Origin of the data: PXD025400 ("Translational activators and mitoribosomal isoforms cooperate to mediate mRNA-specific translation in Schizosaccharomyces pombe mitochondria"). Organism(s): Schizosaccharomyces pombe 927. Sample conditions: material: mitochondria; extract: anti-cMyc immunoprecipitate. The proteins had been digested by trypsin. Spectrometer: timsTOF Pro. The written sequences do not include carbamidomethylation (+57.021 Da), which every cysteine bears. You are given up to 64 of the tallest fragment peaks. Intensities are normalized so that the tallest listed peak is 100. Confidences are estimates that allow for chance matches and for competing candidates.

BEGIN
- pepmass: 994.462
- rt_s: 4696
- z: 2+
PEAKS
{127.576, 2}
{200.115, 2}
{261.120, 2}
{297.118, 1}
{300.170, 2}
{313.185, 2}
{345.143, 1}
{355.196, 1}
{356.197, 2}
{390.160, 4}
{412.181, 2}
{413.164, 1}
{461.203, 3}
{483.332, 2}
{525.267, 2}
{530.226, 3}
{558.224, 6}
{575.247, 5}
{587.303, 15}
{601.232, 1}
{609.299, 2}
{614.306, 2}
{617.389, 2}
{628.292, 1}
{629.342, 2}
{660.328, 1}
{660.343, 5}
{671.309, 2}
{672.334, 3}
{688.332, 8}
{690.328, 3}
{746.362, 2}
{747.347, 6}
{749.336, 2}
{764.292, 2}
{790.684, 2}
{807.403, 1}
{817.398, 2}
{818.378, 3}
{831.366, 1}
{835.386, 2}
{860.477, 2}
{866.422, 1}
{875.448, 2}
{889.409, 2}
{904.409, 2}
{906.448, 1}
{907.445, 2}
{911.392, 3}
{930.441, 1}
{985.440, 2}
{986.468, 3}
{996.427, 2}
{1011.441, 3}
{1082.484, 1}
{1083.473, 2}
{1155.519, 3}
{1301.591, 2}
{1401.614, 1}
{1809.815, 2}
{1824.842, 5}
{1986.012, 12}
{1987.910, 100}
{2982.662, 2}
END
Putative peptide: YPEANLFAATYCPDEVK [99%]
PTMs: only the fixed ones; Backbone bonds with an ion: 11 of 16; Species: Schizosaccharomyces pombe; Observed mass: 1986.909 Da; Stretches of unproven order: T10-Y11, P13-K17
Explained peaks:
1987.910 → prec
587.303 → y5
688.332 → b6
747.347 → y6
558.224 → b5-NH3
575.247 → b5
1824.842 → y16
390.160 → b3
672.334 → internal-PEANLF
461.203 → b4
1011.441 → y8
818.378 → b7-NH3
889.409 → b8-NH3
525.267 → internal-PEANL
261.120 → b2
904.409 → y16-NH3^2
671.309 → b6-NH3
817.398 → b7-H2O
985.440 → prec-H2O^2
835.386 → b7
412.181 → internal-PEAN
807.403 → a7
1082.484 → y9
1401.614 → b12
906.448 → b8